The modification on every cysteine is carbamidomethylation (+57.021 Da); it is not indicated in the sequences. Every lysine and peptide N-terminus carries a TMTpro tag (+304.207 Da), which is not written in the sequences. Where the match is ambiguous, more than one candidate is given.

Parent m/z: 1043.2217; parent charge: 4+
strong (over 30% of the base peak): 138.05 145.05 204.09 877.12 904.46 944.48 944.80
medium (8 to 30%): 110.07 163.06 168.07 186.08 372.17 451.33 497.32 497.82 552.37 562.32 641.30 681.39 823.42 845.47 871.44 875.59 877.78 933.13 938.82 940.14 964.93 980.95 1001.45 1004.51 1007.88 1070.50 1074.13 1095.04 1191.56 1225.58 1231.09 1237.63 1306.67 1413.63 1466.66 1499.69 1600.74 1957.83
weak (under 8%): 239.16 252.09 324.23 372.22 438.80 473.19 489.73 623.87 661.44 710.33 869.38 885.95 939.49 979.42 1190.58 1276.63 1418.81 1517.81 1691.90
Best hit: unidentified
Observed mass: 4168.858 Da

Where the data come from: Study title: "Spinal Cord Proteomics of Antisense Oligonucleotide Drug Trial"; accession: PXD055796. Sampled organism(s): Homo sapiens. Conditions of this sample: run type: fraction series; material: spinal cord tissue; extract: high-pH reversed-phase peptide fraction; fraction: 86. Cleavage enzyme: trypsin. The peptide ions were fragmented by HCD; the mass spectrometer was Orbitrap Astral.